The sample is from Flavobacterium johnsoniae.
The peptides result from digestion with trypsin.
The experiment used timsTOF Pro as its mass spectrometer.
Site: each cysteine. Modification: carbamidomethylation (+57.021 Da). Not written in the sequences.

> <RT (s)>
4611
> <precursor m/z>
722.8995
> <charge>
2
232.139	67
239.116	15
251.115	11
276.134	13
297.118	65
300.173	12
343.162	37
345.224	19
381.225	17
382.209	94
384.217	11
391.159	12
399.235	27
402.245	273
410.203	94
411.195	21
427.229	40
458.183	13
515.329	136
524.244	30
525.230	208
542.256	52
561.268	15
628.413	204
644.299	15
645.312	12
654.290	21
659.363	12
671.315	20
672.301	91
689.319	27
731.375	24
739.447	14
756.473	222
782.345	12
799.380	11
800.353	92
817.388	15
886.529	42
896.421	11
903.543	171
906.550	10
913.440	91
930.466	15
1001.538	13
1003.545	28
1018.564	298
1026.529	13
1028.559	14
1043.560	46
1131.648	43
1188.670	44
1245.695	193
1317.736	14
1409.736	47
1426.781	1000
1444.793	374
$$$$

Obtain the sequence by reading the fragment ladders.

The precursor m/z of 722.8995 at charge 2+ translates to a neutral mass of 1443.784 Da.

y ladder (C-terminus first), start = water + proton (19.018):
y2 232.139: +213.121 = possibly G + R, or N + V
y3 345.224: +113.085 = L/I
y4 402.245: +57.021 = G
y5 515.329: +113.084 = L/I
y6 628.413: +113.084 = L/I
y7 756.473: +128.060 = Q
y8 903.543: +147.070 = F
y9 1018.564: +115.021 = D
y10 1131.648: +113.084 = L/I
y11 1188.670: +57.022 = G
y12 1245.695: +57.025 = G
Between the last y ion and the whole peptide (MH+): 199.10 = possibly A + Q

Reading from the N-terminal end, the b series starts at a proton (1.007):
b? 427.229: +426.222 = residues not identified by this step
b? 542.256: +115.027 = D
b? 689.319: +147.063 = F
b? 817.388: +128.069 = Q
b? 930.466: +113.078 = L/I
b? 1043.560: +113.094 = L/I

These singly charged ions give only part of the sequence: <199.10>GGLDFQLLGL<213.121>. Each L may be isoleucine.

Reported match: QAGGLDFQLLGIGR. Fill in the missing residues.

199.10: QA, 199.096 by calculation
213.121: GR, 213.123 by calculation
Peptide mass: 1443.783 Da (calculated).

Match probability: 99%
Fragment matches:
232.139  y2 +GR
345.224  y3 +I
402.245  y4 +G
515.329  y5 +L
628.413  y6 +L
756.473  y7 +Q
903.543  y8 +F
1018.564  y9 +D
1131.648  y10 +L
1188.670  y11 +G
1245.695  y12 +G
427.229  b5
542.256  b6 +D
689.319  b7 +F
817.388  b8 +Q
930.466  b9 +L
1043.560  b10 +L
739.447  y7-17
1001.538  y9-17
239.116  b3-18
297.118  b4-17
410.203  b5-17
524.244  b6-18
525.230  b6-17
671.315  b7-18
672.301  b7-17
799.380  b8-18
800.353  b8-17
913.440  b9-17
1026.529  b10-17
399.235  a5
1444.793  prec
276.134  int. FQ
343.162  int. GGLD
391.159  int. DFQ